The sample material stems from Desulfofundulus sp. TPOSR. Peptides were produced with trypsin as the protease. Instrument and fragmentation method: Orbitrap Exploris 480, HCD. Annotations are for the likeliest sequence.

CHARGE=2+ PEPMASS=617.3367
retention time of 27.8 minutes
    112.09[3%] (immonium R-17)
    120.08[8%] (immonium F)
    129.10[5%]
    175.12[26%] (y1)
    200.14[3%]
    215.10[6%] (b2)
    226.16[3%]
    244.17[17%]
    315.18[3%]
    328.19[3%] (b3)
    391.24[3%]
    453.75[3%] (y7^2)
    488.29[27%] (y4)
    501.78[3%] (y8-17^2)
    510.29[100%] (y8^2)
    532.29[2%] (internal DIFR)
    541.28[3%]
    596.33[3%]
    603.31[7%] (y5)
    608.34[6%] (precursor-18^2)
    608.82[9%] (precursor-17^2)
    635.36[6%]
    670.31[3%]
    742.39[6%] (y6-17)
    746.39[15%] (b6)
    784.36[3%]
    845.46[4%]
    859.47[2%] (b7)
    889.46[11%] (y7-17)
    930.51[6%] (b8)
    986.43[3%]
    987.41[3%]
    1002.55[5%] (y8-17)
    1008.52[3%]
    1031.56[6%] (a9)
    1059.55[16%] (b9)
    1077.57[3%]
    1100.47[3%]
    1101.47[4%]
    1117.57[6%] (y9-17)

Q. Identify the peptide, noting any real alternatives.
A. VDIFRDIAER
Probability correct: 99%

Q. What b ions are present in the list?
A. b2, b3, b6, b7, b8 and b9.